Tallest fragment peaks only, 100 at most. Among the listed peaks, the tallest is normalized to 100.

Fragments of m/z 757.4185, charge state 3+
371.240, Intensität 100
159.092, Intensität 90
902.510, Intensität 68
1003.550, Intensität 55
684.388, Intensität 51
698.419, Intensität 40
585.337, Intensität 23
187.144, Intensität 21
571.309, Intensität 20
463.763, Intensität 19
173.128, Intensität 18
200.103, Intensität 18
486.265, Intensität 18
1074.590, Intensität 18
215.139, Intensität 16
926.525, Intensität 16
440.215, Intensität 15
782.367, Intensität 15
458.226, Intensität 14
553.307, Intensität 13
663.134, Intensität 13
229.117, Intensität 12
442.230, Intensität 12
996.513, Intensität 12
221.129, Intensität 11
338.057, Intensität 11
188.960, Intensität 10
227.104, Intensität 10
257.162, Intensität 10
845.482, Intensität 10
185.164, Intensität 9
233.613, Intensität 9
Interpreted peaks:
* 371.240 = y3
* 486.265 = y4
* 585.337 = y5
* 698.419 = y6
* 845.482 = y7
* 902.510 = y8
* 1003.550 = y9
* 1074.590 = y10
* 458.226 = b5
* 571.309 = b6
* 684.388 = b7
* 926.525 = b9
* 257.162 = y2-NH3
* 440.215 = b5-H2O
* 553.307 = b6-H2O
* 187.144 = TL-CO internal
* 200.103 = AQ internal
* 215.139 = TL internal
* 442.230 = LEAQ internal
Assignment: PSTATLLLEAQAATGFLVDPVR - firm, 99%
Modifications: none
Formula: C102H168N26O32
Monoisotopic mass: 2269.2318 Da
Precursor mass error: +0.8 ppm
Share of listed intensity explained: 69%
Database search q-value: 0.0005
Precursor neutral mass: 2269.234 Da

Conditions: Source organism: Mus musculus. Recorded for this sample: material: brain. Enzyme: trypsin. These spectra were measured on Q Exactive.